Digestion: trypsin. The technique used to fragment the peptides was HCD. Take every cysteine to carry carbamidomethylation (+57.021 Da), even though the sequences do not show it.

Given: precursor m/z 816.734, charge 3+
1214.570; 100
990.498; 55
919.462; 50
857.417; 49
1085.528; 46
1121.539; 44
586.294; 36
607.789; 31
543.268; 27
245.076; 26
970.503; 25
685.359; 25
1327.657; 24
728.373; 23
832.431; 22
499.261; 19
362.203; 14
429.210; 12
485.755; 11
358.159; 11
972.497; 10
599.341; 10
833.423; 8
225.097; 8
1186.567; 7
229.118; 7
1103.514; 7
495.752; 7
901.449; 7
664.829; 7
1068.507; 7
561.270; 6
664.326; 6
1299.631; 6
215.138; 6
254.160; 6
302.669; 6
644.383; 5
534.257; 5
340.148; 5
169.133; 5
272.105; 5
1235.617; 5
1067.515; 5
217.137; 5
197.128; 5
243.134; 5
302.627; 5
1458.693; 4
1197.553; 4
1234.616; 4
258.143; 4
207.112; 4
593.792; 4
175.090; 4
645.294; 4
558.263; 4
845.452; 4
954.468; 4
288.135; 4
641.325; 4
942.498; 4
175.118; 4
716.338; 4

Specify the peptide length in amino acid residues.
The peptide is 21 residues long.

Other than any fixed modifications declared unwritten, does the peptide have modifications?
None to report.

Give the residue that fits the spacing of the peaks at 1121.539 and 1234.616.
Spacing 113.077 -> leucine or isoleucine (L/I), residue mass 113.084.

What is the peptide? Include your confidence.
RPMTLEELDEIMASFVSHSQK, 0.99

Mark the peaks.
362.203 -> y3 | 499.261 -> y4 | 586.294 -> y5 | 685.359 -> y6 | 832.431 -> y7 | 919.462 -> y8 | 990.498 -> y9 | 495.752 -> y9++ | 1121.539 -> y10 | 561.270 -> y10++ | 1234.616 -> y11 | 254.160 -> b2 | 728.373 -> b6 | 857.417 -> b7 | 429.210 -> b7++ | 970.503 -> b8 | 485.755 -> b8++ | 1085.528 -> b9 | 543.268 -> b9++ | 1214.570 -> b10 | 607.789 -> b10++ | 1327.657 -> b11 | 664.326 -> b11++ | 1458.693 -> b12 | 258.143 -> y2-NH3 | 901.449 -> y8-H2O | 972.497 -> y9-H2O | 1067.515 -> b9-H2O | 1068.507 -> b9-NH3 | 534.257 -> b9-H2O++ | 1197.553 -> b10-NH3 | 197.128 -> internal-TL-H2O | 215.138 -> internal-TL | 225.097 -> internal-SH | 229.118 -> internal-LD | 243.134 -> internal-LE | 245.076 -> internal-DE | 340.148 -> internal-ELD-H2O | 358.159 -> internal-ELD | 664.829 -> b11++ iso1 | 1235.617 -> y11 iso1

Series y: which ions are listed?
y3, y4, y5, y6, y7, y8, y9, y10 and y11.

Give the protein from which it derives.
carbonyl reductase (NADPH) (EmuJ_000115300, A0A087VYI8), residues 161 to 181.

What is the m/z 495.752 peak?
The identity of the m/z 495.752 peak is y9++: the last 9 residues (ASFVSHSQK), charge 2+.

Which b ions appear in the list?
b2, b6, b7, b8, b9, b10, b11 and b12.